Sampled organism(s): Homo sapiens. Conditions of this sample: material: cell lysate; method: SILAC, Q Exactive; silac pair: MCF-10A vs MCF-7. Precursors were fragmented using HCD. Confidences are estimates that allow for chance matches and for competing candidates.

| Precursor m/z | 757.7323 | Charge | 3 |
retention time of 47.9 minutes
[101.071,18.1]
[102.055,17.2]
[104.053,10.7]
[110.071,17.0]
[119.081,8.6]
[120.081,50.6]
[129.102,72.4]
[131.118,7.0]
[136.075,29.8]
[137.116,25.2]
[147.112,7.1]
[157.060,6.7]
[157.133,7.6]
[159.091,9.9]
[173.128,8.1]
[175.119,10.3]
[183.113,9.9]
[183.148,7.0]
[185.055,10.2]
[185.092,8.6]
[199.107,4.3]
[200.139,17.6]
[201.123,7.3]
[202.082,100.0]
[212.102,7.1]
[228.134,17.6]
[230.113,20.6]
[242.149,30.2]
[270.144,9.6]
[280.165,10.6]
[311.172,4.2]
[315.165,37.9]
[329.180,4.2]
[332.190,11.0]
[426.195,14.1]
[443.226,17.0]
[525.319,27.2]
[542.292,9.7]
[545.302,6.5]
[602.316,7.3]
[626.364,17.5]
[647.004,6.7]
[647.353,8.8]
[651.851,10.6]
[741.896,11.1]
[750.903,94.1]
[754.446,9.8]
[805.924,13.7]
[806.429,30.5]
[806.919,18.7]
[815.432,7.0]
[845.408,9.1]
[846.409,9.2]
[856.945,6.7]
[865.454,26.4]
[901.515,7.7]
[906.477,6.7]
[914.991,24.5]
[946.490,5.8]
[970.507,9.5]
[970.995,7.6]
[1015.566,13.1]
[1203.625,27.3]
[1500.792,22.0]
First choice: SNLQVTQPTVGMNFKTPRGPV, 99%
Mods: none; Formula: C99H163N29O30S; Theoretical neutral mass: 2270.1841 Da; Precursor error: -4.0 ppm; Explained intensity: 69%; Backbone bonds with an ion: 12 of 20; Source protein: Small ribosomal subunit protein eS17 (RPS17, P08708); Residues: 115-135; Protein's organism: Homo sapiens; Measured neutral mass: 2270.175 Da
Ion assignments: 101.071 -> Q immonium, 104.053 -> M immonium, 120.081 -> F immonium, 173.128 -> int VT-28, 183.113 -> int VT-18, 185.055 -> b2-17, 199.107 -> int PT, 200.139 -> int NL-28, 201.123 -> int VT, 202.082 -> b2, 212.102 -> int TQ-18, 228.134 -> int NL, 230.113 -> int TQ, 242.149 -> int LQ, 311.172 -> int QVT-18, 315.165 -> b3, 329.180 -> int QVT, 426.195 -> b4-17, 443.226 -> b4, 525.319 -> y5, 542.292 -> b5, 602.316 -> y11^2+, 626.364 -> y6, 651.851 -> y12^2+, 741.896 -> y14-18^2+, 750.903 -> y14^2+, 754.446 -> y7, 805.924 -> y15-18^2+, 806.429 -> y15-17^2+, 856.945 -> y16-17^2+, 865.454 -> y16^2+, 901.515 -> y8, 906.477 -> y17-17^2+, 914.991 -> y17^2+, 970.507 -> y18-17^2+, 1015.566 -> y9, 1203.625 -> y11, 1500.792 -> y14